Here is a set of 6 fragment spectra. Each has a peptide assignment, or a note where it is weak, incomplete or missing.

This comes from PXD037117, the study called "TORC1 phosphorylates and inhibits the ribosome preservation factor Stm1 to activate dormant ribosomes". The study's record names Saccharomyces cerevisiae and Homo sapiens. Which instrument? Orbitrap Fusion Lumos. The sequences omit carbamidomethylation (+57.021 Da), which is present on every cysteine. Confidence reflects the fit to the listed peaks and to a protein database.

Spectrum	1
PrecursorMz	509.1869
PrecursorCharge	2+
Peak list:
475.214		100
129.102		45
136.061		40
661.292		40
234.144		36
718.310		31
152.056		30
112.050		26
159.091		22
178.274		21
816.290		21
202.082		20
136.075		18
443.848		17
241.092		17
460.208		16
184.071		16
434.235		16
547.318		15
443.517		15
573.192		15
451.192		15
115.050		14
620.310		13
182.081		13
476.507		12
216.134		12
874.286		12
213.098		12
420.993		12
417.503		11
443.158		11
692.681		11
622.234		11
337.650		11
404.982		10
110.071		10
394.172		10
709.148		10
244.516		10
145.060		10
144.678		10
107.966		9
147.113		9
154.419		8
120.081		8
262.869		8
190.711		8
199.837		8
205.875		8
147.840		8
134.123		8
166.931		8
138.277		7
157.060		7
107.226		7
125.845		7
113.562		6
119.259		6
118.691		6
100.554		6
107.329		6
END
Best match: GGSGWGS(ph)DSK - 85%; or GGSGWGSDS(ph)K - 10%
The doubt is over which residue is modified.
Fragment ions under the best match:
* 115.050 = b2
* 129.102 = y1-18
* 147.113 = y1
* 159.091 = immonium W
* 184.071 = b3-18
* 202.082 = b3
* 216.134 = y2-18
* 234.144 = y2
* 241.092 = b4-18
* 443.158 = y8-18^2+
* 475.214 = y5-98
* 573.192 = y5
* 661.292 = y6-98
* 718.310 = y7-98
* 816.290 = y7

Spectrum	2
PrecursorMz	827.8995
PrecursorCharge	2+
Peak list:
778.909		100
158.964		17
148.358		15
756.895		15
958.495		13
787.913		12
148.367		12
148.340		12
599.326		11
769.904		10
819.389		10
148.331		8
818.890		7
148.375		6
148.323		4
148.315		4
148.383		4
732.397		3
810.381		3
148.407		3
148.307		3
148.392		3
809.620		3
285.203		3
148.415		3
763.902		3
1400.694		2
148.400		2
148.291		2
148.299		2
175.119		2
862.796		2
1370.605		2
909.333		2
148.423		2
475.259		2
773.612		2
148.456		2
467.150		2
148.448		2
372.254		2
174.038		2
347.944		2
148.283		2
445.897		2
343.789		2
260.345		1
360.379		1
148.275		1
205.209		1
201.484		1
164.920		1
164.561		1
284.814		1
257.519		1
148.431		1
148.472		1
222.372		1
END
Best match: no confident match

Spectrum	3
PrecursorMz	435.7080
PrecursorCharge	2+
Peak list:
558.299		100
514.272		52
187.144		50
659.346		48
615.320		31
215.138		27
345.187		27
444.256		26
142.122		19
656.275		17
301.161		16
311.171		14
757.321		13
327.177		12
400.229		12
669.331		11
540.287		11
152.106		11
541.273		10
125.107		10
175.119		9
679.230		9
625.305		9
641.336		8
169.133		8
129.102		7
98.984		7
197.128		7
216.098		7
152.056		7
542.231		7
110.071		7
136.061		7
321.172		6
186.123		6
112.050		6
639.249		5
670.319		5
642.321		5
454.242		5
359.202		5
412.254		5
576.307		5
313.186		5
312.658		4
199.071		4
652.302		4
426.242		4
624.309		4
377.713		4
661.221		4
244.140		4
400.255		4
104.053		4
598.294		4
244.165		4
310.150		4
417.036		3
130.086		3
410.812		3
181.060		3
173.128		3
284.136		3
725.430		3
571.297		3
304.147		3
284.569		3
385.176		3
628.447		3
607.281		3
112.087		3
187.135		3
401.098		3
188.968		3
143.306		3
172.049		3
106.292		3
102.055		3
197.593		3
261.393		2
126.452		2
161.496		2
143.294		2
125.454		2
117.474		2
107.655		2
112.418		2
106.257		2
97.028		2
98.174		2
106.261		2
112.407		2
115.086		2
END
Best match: LTNVTS(ph)R - 90%; or LTNVT(ph)SR - 5%
The doubt is over which residue is modified.
Fragment ions under the best match:
* 112.087 = immonium R-17
* 175.119 = y1
* 187.144 = a2
* 197.128 = b2-18
* 215.138 = b2
* 216.098 = TN internal
* 244.140 = y2-98
* 311.171 = b3-18
* 345.187 = y3-98
* 444.256 = y4-98
* 542.231 = y4
* 558.299 = y5-98
* 639.249 = y5-17
* 656.275 = y5
* 659.346 = y6-98
* 757.321 = y6

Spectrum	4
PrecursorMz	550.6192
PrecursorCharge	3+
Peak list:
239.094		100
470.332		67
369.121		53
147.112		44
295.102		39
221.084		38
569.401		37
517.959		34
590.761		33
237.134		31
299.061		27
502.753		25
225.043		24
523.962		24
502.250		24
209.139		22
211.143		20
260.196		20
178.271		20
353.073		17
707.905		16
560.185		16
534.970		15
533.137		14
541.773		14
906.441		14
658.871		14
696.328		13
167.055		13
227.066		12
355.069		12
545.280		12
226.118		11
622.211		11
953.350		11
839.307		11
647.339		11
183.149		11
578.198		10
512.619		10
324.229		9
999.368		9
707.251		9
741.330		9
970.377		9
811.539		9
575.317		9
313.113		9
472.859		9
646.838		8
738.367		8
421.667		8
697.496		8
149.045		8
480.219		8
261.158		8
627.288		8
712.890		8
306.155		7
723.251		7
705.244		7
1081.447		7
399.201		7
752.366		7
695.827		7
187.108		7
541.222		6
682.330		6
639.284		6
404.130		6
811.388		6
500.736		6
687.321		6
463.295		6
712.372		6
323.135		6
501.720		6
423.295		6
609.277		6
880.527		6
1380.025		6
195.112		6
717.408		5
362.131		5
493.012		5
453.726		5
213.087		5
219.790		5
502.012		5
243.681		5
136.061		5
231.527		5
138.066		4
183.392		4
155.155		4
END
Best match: HVS(ph)SSFNNKVPLIK - 75%; or HVSS(ph)SFNNKVPLIK - 10%; or HVSSS(ph)FNNKVPLIK - 10%
The doubt is over which residue is modified.
Fragment ions under the best match:
* 147.112 = y1
* 209.139 = a2
* 237.134 = b2
* 260.196 = y2
* 306.155 = b3-98
* 324.229 = PLI internal
* 404.130 = b3
* 423.295 = VPLI internal
* 463.295 = y8^2+
* 470.332 = y4
* 480.219 = b5-98
* 517.959 = precursor-98^3+
* 541.222 = b9^2+
* 541.773 = b10-98^2+
* 560.185 = b5-18
* 569.401 = y5
* 578.198 = b5
* 590.761 = b10^2+
* 627.288 = b6-98
* 639.284 = b11^2+
* 646.838 = b12-98^2+
* 647.339 = b12-98^2+ isotope
* 687.321 = b12-17^2+
* 695.827 = b12^2+
* 697.496 = y6
* 707.251 = b6-18
* 707.905 = y13-98^2+
* 741.330 = b7-98
* 752.366 = b13^2+
* 811.539 = y7
* 839.307 = b7
* 953.350 = b8
* 1081.447 = b9

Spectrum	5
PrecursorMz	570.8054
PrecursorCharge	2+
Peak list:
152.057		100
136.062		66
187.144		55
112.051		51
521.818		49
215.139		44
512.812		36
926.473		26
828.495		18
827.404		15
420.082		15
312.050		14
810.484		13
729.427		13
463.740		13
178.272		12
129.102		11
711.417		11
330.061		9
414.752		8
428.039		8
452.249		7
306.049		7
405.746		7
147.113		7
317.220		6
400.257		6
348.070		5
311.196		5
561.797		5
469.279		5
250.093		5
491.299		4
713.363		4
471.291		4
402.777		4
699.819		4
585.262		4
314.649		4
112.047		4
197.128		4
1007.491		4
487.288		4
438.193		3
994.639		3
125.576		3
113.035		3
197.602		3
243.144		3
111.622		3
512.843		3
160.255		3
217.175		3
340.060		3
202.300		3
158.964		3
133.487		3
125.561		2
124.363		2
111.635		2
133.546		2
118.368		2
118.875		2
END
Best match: TLVNKST(ph)GLK - 55%; or TLVNKS(ph)TGLK - 40%
The doubt is over which residue is modified.
Fragment ions under the best match:
* 129.102 = y1-18
* 147.113 = y1
* 187.144 = a2
* 197.128 = b2-18
* 215.139 = b2
* 317.220 = y3
* 400.257 = y4-98
* 414.752 = y8-98^2+
* 463.740 = y8^2+
* 471.291 = y9-98^2+
* 487.288 = y5-98
* 521.818 = precursor-98^2+
* 561.797 = precursor-18^2+
* 585.262 = y5
* 713.363 = y6
* 729.427 = y7-98
* 827.404 = y7
* 828.495 = y8-98
* 926.473 = y8

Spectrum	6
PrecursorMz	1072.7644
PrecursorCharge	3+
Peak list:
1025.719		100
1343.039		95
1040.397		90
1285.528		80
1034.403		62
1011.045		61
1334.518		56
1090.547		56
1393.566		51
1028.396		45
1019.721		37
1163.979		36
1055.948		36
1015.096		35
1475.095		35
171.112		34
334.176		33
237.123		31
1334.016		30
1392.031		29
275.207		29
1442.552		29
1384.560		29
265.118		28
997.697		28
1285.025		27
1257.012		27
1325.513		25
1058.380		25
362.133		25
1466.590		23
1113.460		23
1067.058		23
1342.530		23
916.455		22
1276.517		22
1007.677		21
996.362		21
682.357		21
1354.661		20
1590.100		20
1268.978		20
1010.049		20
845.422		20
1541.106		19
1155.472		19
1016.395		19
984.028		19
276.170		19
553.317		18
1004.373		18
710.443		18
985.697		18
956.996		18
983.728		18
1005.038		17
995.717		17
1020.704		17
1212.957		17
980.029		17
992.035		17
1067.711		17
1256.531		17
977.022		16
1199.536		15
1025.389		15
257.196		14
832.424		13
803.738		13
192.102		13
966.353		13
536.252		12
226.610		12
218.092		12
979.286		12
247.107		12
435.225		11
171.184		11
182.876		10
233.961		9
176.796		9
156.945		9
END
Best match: unidentified